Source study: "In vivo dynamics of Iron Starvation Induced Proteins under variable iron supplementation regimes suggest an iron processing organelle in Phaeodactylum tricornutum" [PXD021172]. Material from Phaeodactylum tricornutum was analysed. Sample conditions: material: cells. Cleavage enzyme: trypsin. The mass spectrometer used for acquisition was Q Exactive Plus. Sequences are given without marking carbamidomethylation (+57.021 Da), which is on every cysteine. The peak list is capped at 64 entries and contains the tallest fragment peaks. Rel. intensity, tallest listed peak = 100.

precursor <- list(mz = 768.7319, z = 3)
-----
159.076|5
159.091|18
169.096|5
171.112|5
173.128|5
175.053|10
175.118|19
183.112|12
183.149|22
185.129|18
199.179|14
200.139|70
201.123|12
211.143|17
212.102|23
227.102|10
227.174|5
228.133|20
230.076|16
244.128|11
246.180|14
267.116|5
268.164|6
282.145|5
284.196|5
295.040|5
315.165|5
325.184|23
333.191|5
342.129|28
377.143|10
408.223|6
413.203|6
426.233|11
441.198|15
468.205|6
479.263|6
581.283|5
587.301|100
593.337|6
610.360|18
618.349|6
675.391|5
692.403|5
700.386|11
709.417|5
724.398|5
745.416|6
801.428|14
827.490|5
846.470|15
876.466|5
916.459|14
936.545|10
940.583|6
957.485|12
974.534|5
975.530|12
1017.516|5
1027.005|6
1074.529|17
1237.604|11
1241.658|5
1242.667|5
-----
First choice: NLPNLTALVMYGTDTIPEDVK - 0.99
Precursor mass error: +0.9 ppm; Share of listed intensity explained: 47%; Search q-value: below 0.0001; From protein: AMP-dependent synthetase/ligase domain-containing protein (PTTT1_LOCUS37879, A0A8J9T1U7); Protein positions: 104-124; Species: Phaeodactylum tricornutum; Precursor neutral mass: 2303.174 Da
Fragment ions: 587.30: y5, 200.14: a2, 342.13: internal PED, 325.18: b3, 228.13: b2, 1074.53: y10, 441.20: internal PEDV, 801.43: y7, 916.46: y8, 246.18: y2, 1237.60: y11, 700.39: y6, 426.23: internal PNLT, 936.55: b9, 724.40: b7, 284.20: internal ALV, 1017.52: y9